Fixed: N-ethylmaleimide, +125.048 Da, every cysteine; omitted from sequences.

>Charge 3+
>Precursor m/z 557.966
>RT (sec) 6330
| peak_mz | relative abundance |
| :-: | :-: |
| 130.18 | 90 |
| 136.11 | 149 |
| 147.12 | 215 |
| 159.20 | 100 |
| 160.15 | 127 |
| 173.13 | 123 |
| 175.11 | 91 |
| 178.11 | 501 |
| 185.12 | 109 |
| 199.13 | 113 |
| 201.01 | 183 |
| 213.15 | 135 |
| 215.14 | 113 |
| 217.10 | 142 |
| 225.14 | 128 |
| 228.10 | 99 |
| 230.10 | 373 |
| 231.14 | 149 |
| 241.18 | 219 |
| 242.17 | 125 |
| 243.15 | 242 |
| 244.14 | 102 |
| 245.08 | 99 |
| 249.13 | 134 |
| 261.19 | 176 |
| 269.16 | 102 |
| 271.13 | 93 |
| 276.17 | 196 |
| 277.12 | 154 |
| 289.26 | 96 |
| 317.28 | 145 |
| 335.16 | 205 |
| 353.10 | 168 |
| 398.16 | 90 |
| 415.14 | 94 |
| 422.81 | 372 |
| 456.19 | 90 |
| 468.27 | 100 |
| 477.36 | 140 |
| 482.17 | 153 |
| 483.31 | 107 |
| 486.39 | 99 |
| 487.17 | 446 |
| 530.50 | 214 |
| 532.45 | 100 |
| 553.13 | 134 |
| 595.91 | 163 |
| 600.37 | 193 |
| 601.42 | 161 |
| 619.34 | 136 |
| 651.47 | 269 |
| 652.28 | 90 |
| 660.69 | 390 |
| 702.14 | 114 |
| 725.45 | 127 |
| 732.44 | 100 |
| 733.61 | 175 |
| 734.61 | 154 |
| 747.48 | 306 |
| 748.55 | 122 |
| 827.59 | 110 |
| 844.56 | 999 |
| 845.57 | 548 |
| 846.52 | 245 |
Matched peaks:
147.12  y(1)
317.28  y(3)
600.37  y(6)
747.48  y(7)
844.56  y(8)
422.81  y(8)++
595.91  y(11)++
660.69  y(12)++
353.10  b(2)
482.17  b(3)
553.13  b(4)
243.15  y(2)-NH3
178.11  a(1)
487.17  y(5) or y(9)++
136.11  imm(Y)
748.55  y(7) 13C
845.57  y(8) 13C
Rank 1: [Acetyl]-YM[Oxidation]EAFKPFLGIGLK, probability 90%
Mods: acetylation on the N-terminus and oxidation on M2; Chemical formula: C81H122N16O20S; Monoisotopic mass: 1670.8742 Da; Bonds covered: 8 of 13; Order not shown by the fragments: Y1-M2, F5-K6, L9-I11, G12-L13

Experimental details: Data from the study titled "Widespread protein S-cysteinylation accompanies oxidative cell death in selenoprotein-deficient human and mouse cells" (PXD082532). Species in the dataset: Homo sapiens and Mus musculus. Sample details: extract: in-gel tryptic digest. Digestion protease: trypsin. Measured on Orbitrap Fusion Lumos (HCD). Fragments were measured at unit resolution, so match them within 0.5 m/z.